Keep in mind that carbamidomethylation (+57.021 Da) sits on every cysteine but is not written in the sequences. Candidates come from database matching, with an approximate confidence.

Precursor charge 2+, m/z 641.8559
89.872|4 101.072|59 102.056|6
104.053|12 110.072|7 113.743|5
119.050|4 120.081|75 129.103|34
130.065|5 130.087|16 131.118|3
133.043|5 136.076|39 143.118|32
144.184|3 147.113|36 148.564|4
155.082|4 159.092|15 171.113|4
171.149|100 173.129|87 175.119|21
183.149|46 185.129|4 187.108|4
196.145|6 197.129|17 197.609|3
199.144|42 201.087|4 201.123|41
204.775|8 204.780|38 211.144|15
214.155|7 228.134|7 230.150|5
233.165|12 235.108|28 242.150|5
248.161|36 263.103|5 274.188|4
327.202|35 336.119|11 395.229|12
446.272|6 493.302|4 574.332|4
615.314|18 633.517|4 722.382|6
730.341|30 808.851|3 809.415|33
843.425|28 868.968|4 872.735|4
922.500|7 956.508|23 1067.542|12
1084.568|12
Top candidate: VVQLLDGYFTK
Estimated confidence: 99%
Monoisotopic mass: 1281.6969 Da
Mass error: +0.3 ppm
Explained intensity: 55%
Bond coverage: 8 of 10
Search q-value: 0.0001
Peaks accounted for:
101.072 → immonium Q
120.081 → immonium F
129.103 → y1-H2O
130.087 → y1-NH3
136.076 → immonium Y
147.113 → y1
171.149 → a2
199.144 → b2
214.155 → internal QL-CO
228.134 → internal VQ
230.150 → y2-H2O
242.150 → internal QL
248.161 → y2
327.202 → b3
336.119 → internal DGY
395.229 → y3
615.314 → y5
730.341 → y6
843.425 → y7
956.508 → y8
1067.542 → y9-NH3
1084.568 → y9

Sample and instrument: The protease used was trypsin. The data come from Q Exactive.